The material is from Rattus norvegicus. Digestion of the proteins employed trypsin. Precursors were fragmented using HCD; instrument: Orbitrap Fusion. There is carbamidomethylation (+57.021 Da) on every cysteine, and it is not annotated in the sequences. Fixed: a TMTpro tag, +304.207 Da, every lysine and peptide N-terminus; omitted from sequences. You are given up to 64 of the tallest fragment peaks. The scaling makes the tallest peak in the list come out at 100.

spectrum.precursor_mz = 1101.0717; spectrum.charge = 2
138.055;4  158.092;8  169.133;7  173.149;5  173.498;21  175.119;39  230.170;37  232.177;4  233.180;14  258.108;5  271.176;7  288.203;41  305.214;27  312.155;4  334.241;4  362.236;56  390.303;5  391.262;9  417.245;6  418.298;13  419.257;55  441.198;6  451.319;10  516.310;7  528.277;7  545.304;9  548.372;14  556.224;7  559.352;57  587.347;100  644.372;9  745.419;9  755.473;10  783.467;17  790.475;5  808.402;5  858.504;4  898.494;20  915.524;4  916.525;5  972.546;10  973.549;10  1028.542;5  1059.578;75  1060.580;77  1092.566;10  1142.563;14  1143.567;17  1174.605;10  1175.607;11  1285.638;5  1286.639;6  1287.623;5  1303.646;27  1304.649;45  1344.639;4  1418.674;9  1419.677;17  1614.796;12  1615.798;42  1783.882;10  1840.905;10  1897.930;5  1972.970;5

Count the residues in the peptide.
A total of 19 residues.

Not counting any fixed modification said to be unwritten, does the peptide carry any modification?
None to report.

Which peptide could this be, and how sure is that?
GGPAPVDEDSGGLTVQELR (confidence 0.99)

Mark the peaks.
158.092 → y1-NH3
175.119 → y1
258.108 → internal QE
271.176 → y2-NH3
288.203 → y2
305.214 → intact tag
312.155 → internal PVD
334.241 → a1
362.236 → b1
391.262 → a2
417.245 → y3
419.257 → b2
441.198 → internal PVDE
516.310 → b3
528.277 → y4-NH3
545.304 → y4
556.224 → internal PVDED
559.352 → a4
587.347 → b4
644.372 → y5
745.419 → y6
755.473 → a6
783.467 → b6
858.504 → y7
898.494 → b7
915.524 → y8
972.546 → y9
973.549 → y9 13C
1059.578 → y10
1060.580 → y10 13C
1092.566 → precursor-NH3²⁺
1142.563 → b9
1143.567 → b9 13C
1174.605 → y11
1175.607 → y11 13C
1285.638 → y12-H2O
1286.639 → y12-H2O 13C
1303.646 → y12
1418.674 → y13
1614.796 → y15

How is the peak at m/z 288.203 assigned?
The annotation at m/z 288.203 is y2, which stands for the last 2 residues (LR), charge 1+.

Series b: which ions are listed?
b1, b2, b3, b4, b6, b7 and b9.

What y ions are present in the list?
y1, y2, y3, y4, y5, y6, y7, y8, y9, y10, y11, y12, y13 and y15.

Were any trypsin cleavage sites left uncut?
No, none.